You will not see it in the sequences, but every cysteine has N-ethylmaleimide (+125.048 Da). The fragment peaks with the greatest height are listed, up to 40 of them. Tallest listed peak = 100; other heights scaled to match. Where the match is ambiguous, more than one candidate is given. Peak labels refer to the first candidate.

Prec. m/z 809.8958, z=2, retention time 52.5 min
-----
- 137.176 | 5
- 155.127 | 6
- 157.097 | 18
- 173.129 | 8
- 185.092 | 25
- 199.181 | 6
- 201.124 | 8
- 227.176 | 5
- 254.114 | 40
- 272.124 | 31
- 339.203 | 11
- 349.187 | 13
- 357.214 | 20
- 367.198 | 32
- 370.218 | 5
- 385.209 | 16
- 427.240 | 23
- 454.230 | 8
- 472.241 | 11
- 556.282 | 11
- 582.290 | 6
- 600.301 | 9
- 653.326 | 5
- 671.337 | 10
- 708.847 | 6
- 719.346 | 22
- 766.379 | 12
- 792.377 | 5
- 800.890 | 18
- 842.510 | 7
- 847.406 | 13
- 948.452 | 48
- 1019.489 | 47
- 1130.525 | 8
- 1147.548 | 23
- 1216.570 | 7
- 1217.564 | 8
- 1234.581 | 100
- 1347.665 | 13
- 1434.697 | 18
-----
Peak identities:
- y1 +K(+8), 155.13
- y4 +GGT, 370.22
- y5 +G, 427.24
- y6 +E, 556.28
- y7 +Y, 719.35
- y8 +Q, 847.41
- y9 +T, 948.45
- y10 +A, 1019.49
- y11 +Q, 1147.55
- y12 +S, 1234.58
- y13 +I, 1347.67
- y14 +S, 1434.70
- y15++ +P, 766.38
- b2 +SP, 185.09
- b3 +S, 272.12
- b4 +I, 385.21
- b5 +S, 472.24
- b6 +Q, 600.30
- b7 +A, 671.34
- y11-NH3, 1130.53
- y12-H2O, 1216.57
- y12-NH3, 1217.56
- y14-H2O++, 708.85
- b3-H2O, 254.11
- b4-H2O, 367.20
- b5-H2O, 454.23
- b6-H2O, 582.29
- b7-H2O, 653.33
- a2, 157.10
- a4, 357.21
- precursor-H2O++, 800.89
- internal SI-CO, 173.13
- internal SI, 201.12
Peptide: SPSISQATQYEGGGTK(+8) - 0.99
Modified residues: a heavy SILAC label on K16 | Monoisotopic mass: 1617.7726 Da | Intensity explained: 93% | Observed mass: 1617.777 Da | Order taken from the database: G13-T15

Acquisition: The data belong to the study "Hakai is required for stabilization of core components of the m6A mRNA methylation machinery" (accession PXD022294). The sample was prepared from Drosophila melanogaster. Sample details: strain: S2R+; material: cells; silac mix: Hakai knockdown (heavy) vs lacZ control knockdown (light), forward. Digest: trypsin. MS instrument: Q Exactive Plus | fragmentation: HCD.